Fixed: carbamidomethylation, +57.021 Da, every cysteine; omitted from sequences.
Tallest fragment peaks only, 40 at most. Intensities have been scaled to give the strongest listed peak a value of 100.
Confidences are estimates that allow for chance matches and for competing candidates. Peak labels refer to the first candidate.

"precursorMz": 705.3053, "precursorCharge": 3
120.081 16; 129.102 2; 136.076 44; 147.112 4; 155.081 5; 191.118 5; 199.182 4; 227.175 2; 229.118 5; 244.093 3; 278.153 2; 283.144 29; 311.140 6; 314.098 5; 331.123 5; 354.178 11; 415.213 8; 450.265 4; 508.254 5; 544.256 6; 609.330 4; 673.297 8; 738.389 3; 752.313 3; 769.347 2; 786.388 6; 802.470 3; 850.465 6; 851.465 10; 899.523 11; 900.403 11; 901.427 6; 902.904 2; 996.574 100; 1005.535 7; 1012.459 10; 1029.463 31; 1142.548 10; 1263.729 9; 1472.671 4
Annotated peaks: [(147.11, "y1 +K"), (278.15, "y2 +M"), (415.21, "y3 +H"), (544.26, "y4 +E"), (673.30, "y5 +E"), (786.39, "y6 +L"), (1029.46, "y8 +EN"), (1142.55, "y9 +I"), (1472.67, "y12 +SNE"), (311.14, "b2 +YF"), (129.10, "y1-H2O"), (769.35, "y6-NH3"), (1012.46, "y8-NH3"), (283.14, "a2"), (244.09, "int(NE)"), (331.12, "int(ESN)"), (120.08, "Imm-F"), (136.08, "Imm-Y")]
Candidates:
#1 YFDSESNEIENLEEHMK, 99%
Mods: none
Calculated mass: 2112.8946 Da
Error: -0.3 ppm
Share of listed intensity explained: 47%
Cleavages seen: 10 of 16
Protein match: Coiled-coil domain-containing protein 97 (LOC113497170, A0A7E5VVS6)
Organism: Trichoplusia ni
Residues the ladder does not order: Y1-F2, D3-E5, S6-E8, E10-N11

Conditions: The study covers Spodoptera frugiperda and Trichoplusia ni. Sample conditions: strain: High Five; material: cells; extract: tryptic peptides, high pH reversed-phase prefractionated; method: MaxQuant Andromeda peak list, HCD FTMS. Peptides were produced with trypsin as the protease. Fragments with a clear isotope pattern were recalculated as singly charged ions.